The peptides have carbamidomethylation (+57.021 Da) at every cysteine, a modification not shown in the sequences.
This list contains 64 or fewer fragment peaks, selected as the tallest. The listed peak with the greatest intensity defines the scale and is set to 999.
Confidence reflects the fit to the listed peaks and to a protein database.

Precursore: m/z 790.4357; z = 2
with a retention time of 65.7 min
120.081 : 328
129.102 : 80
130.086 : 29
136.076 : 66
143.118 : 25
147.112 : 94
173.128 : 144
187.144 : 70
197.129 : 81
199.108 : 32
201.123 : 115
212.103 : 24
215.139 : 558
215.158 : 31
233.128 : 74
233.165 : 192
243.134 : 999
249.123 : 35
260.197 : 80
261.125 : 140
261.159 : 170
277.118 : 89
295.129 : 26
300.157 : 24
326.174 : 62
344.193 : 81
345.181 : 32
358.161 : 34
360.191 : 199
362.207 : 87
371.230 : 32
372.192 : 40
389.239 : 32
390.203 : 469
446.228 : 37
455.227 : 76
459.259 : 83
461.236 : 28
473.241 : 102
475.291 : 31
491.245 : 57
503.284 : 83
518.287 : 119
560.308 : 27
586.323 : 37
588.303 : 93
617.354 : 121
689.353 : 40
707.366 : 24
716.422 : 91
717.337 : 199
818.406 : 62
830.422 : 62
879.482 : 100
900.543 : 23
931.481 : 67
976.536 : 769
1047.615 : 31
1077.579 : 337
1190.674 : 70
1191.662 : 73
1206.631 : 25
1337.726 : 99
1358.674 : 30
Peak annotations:
- immonium F, 120.081
- y1-H2O, 129.102
- y1-NH3, 130.086
- immonium Y, 136.076
- y1, 147.112
- int. TP, 199.108
- a2, 215.139
- int. PY-CO, 233.128
- int. FL-CO, 233.165
- b2, 243.134
- int. EF-CO, 249.123
- y2, 260.197
- int. PY, 261.125
- int. FL, 261.159
- int. EF, 277.118
- int. VEE, 358.161
- int. PYV, 360.191
- a3, 362.207
- y3-H2O, 371.230
- b3-H2O, 372.192
- y3, 389.239
- b3, 390.203
- int. FLTP, 459.259
- int. TPYV, 461.236
- a4, 475.291
- int. EFLT, 491.245
- b4, 503.284
- y4, 518.287
- b5-H2O, 586.323
- int. PYVVE, 588.303
- y5, 617.354
- y6, 716.422
- int. PYVVEE, 717.337
- y7, 879.482
- y8, 976.536
- y9, 1077.579
- y10, 1190.674
- y10 isotope, 1191.662
- y11, 1337.726
Sequence: IEFLTPYVVEEIK
ID confidence: 0.99
PTMs: none; Theoretical neutral mass: 1578.8545 Da; Error: +1.5 ppm; Share of listed intensity explained: 83%; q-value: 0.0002; Organism: Helicobacter pylori

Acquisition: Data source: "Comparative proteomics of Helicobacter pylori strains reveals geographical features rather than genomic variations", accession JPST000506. Experimental condition: organism: Helicobacter pylori. Protein cleavage by trypsin.